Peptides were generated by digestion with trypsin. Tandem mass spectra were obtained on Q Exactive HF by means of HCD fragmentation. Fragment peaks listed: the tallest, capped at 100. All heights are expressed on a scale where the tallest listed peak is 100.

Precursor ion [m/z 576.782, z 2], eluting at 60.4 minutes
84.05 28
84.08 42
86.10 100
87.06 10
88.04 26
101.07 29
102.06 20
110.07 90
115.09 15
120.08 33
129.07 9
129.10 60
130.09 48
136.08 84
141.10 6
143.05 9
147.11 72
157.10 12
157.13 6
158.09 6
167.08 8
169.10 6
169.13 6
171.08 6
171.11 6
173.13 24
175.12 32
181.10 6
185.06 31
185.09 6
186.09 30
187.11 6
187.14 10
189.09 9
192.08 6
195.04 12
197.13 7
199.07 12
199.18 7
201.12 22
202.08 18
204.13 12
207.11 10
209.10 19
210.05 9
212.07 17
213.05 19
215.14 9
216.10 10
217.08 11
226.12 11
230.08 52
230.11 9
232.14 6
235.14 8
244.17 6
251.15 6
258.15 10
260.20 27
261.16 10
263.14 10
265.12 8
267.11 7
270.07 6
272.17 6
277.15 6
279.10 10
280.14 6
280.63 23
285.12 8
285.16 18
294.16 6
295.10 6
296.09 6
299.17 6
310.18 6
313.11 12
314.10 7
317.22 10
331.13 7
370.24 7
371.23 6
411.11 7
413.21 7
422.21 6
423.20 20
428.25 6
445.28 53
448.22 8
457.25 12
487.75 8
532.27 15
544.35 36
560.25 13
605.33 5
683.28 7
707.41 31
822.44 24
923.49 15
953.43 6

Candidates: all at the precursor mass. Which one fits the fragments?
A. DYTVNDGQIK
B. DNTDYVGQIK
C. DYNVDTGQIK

Answer: B (DNTDYVGQIK). Matched b and y ions per candidate: 4 for A, 9 for B and 4 for C.

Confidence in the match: 0.99
What each peak is: 84.05 -> imm Q-NH3 | 84.08 -> imm K-NH3 | 86.10 -> imm L/I | 87.06 -> imm N | 88.04 -> a1 | 101.07 -> imm Q | 129.10 -> y1-H2O | 130.09 -> y1-NH3 | 136.08 -> imm Y | 147.11 -> y1 | 202.08 -> a2 | 212.07 -> b2-H2O | 213.05 -> b2-NH3 | 230.08 -> b2 | 260.20 -> y2 | 285.16 -> internal VGQ | 299.17 -> internal GQI | 313.11 -> b3-H2O | 314.10 -> b3-NH3 | 331.13 -> b3 | 370.24 -> y3-H2O | 371.23 -> y3-NH3 | 428.25 -> y4-NH3 | 445.28 -> y4 | 448.22 -> internal YVGQ | 544.35 -> y5 | 707.41 -> y6 | 822.44 -> y7 | 923.49 -> y8